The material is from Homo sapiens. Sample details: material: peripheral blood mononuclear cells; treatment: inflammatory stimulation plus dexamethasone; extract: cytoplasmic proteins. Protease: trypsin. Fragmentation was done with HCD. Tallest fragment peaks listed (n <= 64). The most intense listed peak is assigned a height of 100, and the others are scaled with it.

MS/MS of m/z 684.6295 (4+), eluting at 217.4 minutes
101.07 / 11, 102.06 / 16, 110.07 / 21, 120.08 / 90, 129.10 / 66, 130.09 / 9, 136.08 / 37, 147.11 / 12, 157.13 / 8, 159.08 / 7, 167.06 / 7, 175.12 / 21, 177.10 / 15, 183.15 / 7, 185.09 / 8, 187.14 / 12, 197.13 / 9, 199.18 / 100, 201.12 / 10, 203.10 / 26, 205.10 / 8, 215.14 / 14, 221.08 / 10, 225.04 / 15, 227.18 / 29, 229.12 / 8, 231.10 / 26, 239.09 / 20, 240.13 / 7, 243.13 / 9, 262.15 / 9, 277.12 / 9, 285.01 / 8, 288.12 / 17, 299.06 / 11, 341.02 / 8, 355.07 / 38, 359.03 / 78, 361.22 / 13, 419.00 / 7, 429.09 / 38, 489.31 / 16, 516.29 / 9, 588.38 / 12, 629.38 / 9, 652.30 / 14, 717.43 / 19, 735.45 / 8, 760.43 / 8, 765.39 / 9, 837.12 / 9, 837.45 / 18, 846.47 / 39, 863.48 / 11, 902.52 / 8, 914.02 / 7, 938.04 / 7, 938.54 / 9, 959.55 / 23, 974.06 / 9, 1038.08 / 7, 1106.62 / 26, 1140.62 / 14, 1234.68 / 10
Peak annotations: 175.12: y1 +R; 262.15: y2 +S; 361.22: y3 +V; 489.31: y4 +K; 588.38: y5 +V; 717.43: y6 +E; 846.47: y7 +E; 959.55: y8 +L; 1106.62: y9 +F; 1234.68: y10 +Q; 902.52: y15 2+; 938.04: y16 2+ +A; 1038.08: y18 2+ +EA; 760.43: y20 3+ +GF; 837.12: y22 3+ +TE; 227.18: b2 +II; 199.18: a2; 288.12: int. TEG; 101.07: imm(Q); 102.06: imm(E); 120.08: imm(F); 837.45: y22 3+ M+1; 938.54: y16 2+ M+1
Proposed sequence: IITEGFEAAKEKALQFLEEVKVSR (99%)
Modifications: none; Elemental formula: C124H203N31O38; Monoisotopic mass: 2734.4905 Da; Error: -0.6 ppm; Protein match: T-complex protein 1 subunit zeta (CCT6A, P40227); Location: 118-141; Taxon: Homo sapiens; Measured neutral mass: 2734.489 Da